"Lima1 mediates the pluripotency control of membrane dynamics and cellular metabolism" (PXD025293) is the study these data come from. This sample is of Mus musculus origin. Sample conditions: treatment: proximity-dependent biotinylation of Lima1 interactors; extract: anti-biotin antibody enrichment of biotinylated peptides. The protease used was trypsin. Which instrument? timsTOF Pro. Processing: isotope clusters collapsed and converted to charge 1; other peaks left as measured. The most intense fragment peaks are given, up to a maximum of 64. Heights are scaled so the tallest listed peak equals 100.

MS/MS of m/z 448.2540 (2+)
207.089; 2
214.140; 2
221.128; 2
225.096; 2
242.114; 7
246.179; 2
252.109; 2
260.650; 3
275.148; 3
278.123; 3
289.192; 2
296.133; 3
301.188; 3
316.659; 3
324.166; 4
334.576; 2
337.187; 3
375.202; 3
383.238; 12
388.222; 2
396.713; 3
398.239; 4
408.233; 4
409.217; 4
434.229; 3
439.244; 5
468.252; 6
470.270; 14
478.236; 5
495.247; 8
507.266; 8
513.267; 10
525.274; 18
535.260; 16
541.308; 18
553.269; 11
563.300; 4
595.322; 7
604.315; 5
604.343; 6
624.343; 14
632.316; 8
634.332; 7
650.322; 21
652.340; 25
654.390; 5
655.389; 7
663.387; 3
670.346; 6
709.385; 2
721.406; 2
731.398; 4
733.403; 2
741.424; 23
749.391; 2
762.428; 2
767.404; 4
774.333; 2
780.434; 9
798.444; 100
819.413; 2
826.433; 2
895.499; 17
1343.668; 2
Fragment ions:
246.179: y2
383.238: y3
470.270: y4
541.308: y5
654.390: y6
741.424: y7
798.444: y8
242.114: b3
513.267: b6
650.322: b7
749.391: b8
375.202: b8^2
780.434: y8-H2O
337.187: b4-H2O
632.316: b7-H2O
316.659: b7-H2O^2
439.244: parent-H2O^2
895.499: parent
207.089: int(SH-H2O)
225.096: int(SH)
278.123: int(ASH-H2O)
296.133: int(ASH)
324.166: int(SHV)
409.217: int(LASH)
Rank 1: PGSLASHVK
Confidence: 99%
Elemental formula: C39H66N12O12
Matched intensity: 57%
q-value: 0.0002
Neutral mass: 894.493 Da
Residues whose order the peaks leave open: none